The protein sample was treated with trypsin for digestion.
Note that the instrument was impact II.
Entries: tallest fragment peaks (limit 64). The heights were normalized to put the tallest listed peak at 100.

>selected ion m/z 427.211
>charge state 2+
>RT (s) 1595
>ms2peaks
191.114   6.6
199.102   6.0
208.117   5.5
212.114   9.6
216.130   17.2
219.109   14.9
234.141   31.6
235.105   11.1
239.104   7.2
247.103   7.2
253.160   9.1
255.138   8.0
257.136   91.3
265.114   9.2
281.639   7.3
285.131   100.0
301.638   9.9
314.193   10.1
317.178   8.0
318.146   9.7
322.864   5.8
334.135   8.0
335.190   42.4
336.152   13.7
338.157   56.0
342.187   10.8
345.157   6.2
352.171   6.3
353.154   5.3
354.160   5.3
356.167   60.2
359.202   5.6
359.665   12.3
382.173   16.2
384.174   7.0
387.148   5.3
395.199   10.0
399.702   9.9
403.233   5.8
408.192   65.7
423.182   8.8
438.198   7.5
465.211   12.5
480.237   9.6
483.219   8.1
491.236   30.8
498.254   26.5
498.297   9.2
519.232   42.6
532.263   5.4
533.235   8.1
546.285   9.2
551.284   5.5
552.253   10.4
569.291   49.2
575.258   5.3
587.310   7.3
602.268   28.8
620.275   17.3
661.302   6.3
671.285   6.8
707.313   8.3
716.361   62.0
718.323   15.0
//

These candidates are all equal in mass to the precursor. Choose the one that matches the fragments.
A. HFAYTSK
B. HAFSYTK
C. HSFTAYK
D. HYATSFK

Option A. Counting the matched b and y ions gives 11 for A, 5 for B, 3 for C and 3 for D.

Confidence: 0.99
Annotated peaks:
216.130 y_2-H2O+
234.141 y_2+
235.105 AY internal
257.136 a_2+
285.131 b_2+
301.638 b_5-H2O++
317.178 y_3-H2O+
335.190 y_3+
336.152 AYT internal
338.157 b_3-H2O+
345.157 b_6-H2O++
354.160 b_6++
356.167 b_3+
382.173 FAY internal
423.182 AYTS internal
480.237 y_4-H2O+
483.219 FAYT internal
491.236 a_4+
498.254 y_4+
519.232 b_4+
551.284 y_5-H2O+
552.253 y_5-NH3+
569.291 y_5+
602.268 b_5-H2O+
620.275 b_5+
707.313 b_6+
716.361 y_6+